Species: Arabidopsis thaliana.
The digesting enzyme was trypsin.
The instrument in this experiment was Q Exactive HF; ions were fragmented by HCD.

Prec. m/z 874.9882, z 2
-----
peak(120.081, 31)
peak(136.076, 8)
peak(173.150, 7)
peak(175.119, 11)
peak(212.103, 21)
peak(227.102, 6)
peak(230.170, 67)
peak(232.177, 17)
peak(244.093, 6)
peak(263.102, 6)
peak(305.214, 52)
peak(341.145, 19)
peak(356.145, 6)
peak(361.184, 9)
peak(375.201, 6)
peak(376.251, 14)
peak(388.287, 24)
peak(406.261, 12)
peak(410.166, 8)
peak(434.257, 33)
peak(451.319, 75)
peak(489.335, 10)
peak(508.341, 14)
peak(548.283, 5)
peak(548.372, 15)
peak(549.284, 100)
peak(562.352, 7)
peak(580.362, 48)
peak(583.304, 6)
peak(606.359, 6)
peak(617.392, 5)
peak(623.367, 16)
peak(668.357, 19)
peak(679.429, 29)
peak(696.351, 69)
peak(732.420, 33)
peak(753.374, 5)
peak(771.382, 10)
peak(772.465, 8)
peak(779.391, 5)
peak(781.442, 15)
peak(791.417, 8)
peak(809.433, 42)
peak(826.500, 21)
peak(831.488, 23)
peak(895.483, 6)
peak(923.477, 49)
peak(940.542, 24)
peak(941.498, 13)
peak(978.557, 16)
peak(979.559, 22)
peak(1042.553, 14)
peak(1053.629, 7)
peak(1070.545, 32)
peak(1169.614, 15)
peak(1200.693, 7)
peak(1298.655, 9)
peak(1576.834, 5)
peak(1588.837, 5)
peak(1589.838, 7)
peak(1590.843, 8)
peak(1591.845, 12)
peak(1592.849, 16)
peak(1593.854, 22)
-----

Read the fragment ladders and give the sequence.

The precursor ion (m/z 874.9882, charge 2+) has a neutral mass of 1747.962 Da.

y ladder from the C-terminus, baseline water + proton = 19.018:
y1 451.319: +432.301 = K(+304.21)
y2 580.362: +129.043 = E
y3 679.429: +99.067 = V
y4 826.500: +147.071 = F
y5 940.542: +114.042 = N
y6 1053.629: +113.087 = L/I
y7 1200.693: +147.064 = F
Last y ion to MH+: 548.28 = a gap, perhaps D + E, or M(+15.99) + P, after taking off the terminal +304.21

Starting from a proton (1.007), the b series reads from the N-terminus:
b1 434.257: +433.250 = E with the terminal +304.21
b2 549.284: +115.027 = D
b3 696.351: +147.067 = F
b4 809.433: +113.082 = L/I
b5 923.477: +114.044 = N
b6 1070.545: +147.068 = F
b7 1169.614: +99.069 = V
b8 1298.655: +129.041 = E
Interval from the last b ion to the full peptide (MH+ less H2O): 432.30 = K(+304.21)

Peptide matched to the spectrum: [TMTpro]-EDFINFVEK[TMTpro], computed mass 1747.964 Da. These steps cannot tell L from I.

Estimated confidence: high
Peak identities: F immonium at 120.081 | int(DF) at 263.102 | tag ion at 305.214 | int(NFV) at 361.184 | int(FIN) at 375.201 | a1 at 406.261 | b1 at 434.257 | y1 at 451.319 | b2 at 549.284 | y2-H2O at 562.352 | y2 at 580.362 | a3 at 668.357 | y3 at 679.429 | b3 at 696.351 | a4 at 781.442 | b4-H2O at 791.417 | b4 at 809.433 | y4 at 826.500 | a5 at 895.483 | b5 at 923.477 | y5 at 940.542 | a6 at 1042.553 | y6 at 1053.629 | b6 at 1070.545 | b7 at 1169.614 | y7 at 1200.693 | b8 at 1298.655